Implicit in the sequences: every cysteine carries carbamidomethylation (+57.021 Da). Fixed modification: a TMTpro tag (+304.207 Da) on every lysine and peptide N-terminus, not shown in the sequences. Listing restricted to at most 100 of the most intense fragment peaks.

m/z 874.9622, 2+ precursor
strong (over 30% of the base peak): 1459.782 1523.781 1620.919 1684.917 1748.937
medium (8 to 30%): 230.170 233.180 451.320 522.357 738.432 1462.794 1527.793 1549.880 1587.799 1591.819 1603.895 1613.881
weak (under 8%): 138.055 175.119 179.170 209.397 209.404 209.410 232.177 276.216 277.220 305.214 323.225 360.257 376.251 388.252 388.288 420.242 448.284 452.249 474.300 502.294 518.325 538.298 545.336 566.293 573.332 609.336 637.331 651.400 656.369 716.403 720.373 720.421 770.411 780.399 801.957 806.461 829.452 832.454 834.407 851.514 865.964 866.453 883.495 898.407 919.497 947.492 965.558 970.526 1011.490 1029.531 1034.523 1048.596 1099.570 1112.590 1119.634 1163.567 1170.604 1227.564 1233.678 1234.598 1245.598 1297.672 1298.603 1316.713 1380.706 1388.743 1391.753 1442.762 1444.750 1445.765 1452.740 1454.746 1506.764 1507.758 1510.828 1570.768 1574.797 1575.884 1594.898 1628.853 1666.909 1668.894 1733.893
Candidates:
1) M[Oxidation]NAM[Oxidation]NISEAK (confidence 0.90)
Modified residues: oxidation on M1 and oxidation on M4
Monoisotopic mass: 1747.9094 Da
Precursor error: +0.3 ppm
Intensity explained: 19%
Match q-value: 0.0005
From protein: Nebulin-related-anchoring protein (NRAP, A0A9F2R2M4)
Taxon: Python bivittatus
Neutral mass: 1747.910 Da
Order not fixed by the main ion series: none
Peak assignments:
451.320	y1 +K
522.357	y2 +A
651.400	y3 +E
738.432	y4 +S
851.514	y5 +I
965.558	y6 +N
1112.590	y7 +M[Oxidation]
1297.672	y9 +NA
452.249	b1 +M[Oxidation]
566.293	b2 +N
637.331	b3 +A
898.407	b5 +M[Oxidation]N
1011.490	b6 +I
1227.564	b8 +SE
1298.603	b9 +A
720.421	y4-H2O
1048.596	y7-CH4SO
1119.634	y8-CH4SO
1233.678	y9-CH4SO
502.294	b2-CH4SO
573.332	b3-CH4SO
834.407	b5-CH4SO
947.492	b6-CH4SO
1034.523	b7-CH4SO
1163.567	b8-CH4SO
1234.598	b9-CH4SO
538.298	a2
609.336	a3
865.964	prec-H2O++
866.453	prec-NH3++
305.214	whole tag

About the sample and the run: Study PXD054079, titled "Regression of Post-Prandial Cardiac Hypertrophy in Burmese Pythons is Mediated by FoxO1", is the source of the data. The sample analysed here came from Python bivittatus. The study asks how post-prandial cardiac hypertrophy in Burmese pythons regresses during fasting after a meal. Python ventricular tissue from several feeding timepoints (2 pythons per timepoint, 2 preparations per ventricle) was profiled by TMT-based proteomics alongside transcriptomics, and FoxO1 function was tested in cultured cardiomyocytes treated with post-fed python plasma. The sample: material: heart ventricle tissue; mixed: pooled feeding timepoints (TMT multiplex). Cleavage enzyme: trypsin. The experiment used Q Exactive HF-X as its mass spectrometer. Where isotope peaks gave a fragment's charge, it was converted to its singly charged m/z.